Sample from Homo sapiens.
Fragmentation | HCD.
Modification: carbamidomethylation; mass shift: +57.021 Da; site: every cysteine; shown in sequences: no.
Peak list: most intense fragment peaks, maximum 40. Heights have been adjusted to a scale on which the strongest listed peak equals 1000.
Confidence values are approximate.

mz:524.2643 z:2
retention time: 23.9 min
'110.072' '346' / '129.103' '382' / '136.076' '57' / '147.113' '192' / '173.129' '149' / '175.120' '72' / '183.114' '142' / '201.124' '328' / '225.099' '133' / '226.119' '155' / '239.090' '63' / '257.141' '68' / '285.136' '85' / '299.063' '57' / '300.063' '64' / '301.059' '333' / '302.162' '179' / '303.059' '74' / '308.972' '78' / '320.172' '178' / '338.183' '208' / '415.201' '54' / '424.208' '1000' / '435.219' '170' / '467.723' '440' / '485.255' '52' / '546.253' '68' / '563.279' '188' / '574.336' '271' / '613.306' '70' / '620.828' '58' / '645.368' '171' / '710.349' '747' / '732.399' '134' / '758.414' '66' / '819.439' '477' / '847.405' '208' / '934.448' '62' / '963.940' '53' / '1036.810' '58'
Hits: {"LSHFQSSNK": "good, 90%"}
Modified residues: none
Molecular formula: C45H70N14O15
Monoisotopic mass: 1046.5145 Da
Bond coverage: 6 of 8
Protein: Protein FAM83D (FAM83D, Q9H4H8)
Protein's organism: Homo sapiens
Residues the ladder does not order: S6-N8
Labelled peaks: 110.072 is imm. H; 129.103 is y1-H2O; 147.113 is y1; 173.129 is a2; 183.114 is b2-H2O; 201.124 is b2; 225.099 is internal-SH; 257.141 is internal-HF-CO; 285.136 is internal-HF; 320.172 is b3-H2O; 338.183 is b3; 415.201 is y7-H2O(2+); 424.208 is y7(2+); 435.219 is y4; 467.723 is y8(2+); 485.255 is b4; 546.253 is y5-NH3; 563.279 is y5; 613.306 is b5; 710.349 is y6; 847.405 is y7; 934.448 is y8